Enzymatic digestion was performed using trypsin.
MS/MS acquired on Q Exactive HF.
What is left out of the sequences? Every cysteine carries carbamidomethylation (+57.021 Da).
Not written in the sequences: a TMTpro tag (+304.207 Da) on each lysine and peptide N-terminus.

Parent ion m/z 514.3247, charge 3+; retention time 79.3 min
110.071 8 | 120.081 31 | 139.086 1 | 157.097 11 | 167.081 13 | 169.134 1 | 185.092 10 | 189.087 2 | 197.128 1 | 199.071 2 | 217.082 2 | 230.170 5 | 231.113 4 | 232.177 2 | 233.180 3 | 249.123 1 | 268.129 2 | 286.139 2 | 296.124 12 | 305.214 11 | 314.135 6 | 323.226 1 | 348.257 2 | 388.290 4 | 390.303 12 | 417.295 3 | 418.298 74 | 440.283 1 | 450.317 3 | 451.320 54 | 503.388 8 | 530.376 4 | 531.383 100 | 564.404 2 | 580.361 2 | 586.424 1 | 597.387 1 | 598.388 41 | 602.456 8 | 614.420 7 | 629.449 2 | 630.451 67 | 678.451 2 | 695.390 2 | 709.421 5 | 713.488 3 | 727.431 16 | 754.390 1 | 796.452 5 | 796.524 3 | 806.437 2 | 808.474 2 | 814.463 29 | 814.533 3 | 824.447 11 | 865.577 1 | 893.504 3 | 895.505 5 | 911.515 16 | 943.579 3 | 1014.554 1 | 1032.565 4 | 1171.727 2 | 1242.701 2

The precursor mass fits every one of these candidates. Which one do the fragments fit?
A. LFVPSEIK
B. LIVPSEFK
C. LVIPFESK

B, peptide LIVPSEFK. Matched fragment ions of the b and y series: 3 for A, 10 for B and 5 for C.

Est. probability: 0.99
Matched peaks:
531.383,b2
418.298,b1
630.451,b3
451.320,y1
598.388,y2
120.081,F immonium
814.463,y4
727.431,y3
911.515,y5
167.081,int. PS-H2O
390.303,a1
296.124,int. PSE-H2O
157.097,int. PS-CO
305.214,intact tag
185.092,int. PS
503.388,a2
602.456,a3
314.135,int. PSE
709.421,y3-H2O
796.452,y4-H2O
796.524,b5-H2O
814.533,b5
893.504,y5-H2O
943.579,b6
217.082,int. SE
199.071,int. SE-H2O
189.087,int. SE-CO
197.128,int. VP
169.134,int. VP-CO